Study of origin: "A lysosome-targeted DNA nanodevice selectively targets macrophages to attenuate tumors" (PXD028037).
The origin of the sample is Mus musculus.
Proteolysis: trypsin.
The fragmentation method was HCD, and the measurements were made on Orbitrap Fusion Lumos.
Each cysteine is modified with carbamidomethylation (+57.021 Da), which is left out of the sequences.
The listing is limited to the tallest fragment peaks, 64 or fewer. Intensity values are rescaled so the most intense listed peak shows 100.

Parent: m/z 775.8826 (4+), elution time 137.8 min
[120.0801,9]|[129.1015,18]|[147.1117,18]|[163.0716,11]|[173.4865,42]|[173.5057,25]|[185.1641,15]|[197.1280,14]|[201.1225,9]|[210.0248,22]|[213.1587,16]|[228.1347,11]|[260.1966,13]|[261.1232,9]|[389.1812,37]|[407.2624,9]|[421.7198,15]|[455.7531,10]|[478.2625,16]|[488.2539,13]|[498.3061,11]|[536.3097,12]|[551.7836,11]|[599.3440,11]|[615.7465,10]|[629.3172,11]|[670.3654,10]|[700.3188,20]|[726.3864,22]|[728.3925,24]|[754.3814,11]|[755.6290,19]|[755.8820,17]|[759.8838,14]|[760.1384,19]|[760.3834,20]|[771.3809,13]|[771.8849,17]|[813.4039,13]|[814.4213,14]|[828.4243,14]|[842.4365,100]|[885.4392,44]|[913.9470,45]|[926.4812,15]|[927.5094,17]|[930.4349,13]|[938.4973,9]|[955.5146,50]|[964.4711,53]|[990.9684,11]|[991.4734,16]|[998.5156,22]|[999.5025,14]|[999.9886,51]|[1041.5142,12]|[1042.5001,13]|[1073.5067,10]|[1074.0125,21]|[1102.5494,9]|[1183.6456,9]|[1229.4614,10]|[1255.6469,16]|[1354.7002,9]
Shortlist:
  VREITENLM[Oxidation]ATGDLDQDGKISFDEFIK - 99%
Modifications: oxidation on M9
Molecular formula: C134H214N34O48S
Monoisotopic mass: 3099.5070 Da
Precursor error: -1.9 ppm
Bond coverage: 16 of 26
Species: Mus musculus
Interpreted peaks: 120.0801 b(2)-NH3++, 129.1015 y(1)-H2O, 147.1117 y(1), 201.1225 int IS, 228.1347 int NL, 260.1966 y(2), 407.2624 y(3), 421.7198 b(7)++, 478.2625 b(8)++, 498.3061 b(4), 536.3097 y(4), 551.7836 b(9)++, 599.3440 b(5), 629.3172 b(11)-NH3++, 728.3925 b(6), 759.8838 prec-CH4SO++++, 760.1384 prec-CH4SO++++ isotope, 760.3834 prec-CH4SO++++ 2nd isotope, 771.3809 y(13)++, 771.8849 b(14)-NH3++, 842.4365 b(7), 885.4392 y(7), 913.9470 y(16)++, 938.4973 b(8)-NH3, 955.5146 b(8), 964.4711 y(17)++, 990.9684 y(18)-H2O++, 991.4734 y(18)-NH3++, 998.5156 y(8), 999.9886 y(18)++, 1073.5067 y(19)++, 1074.0125 y(19)++ isotope, 1102.5494 b(9), 1183.6456 y(10)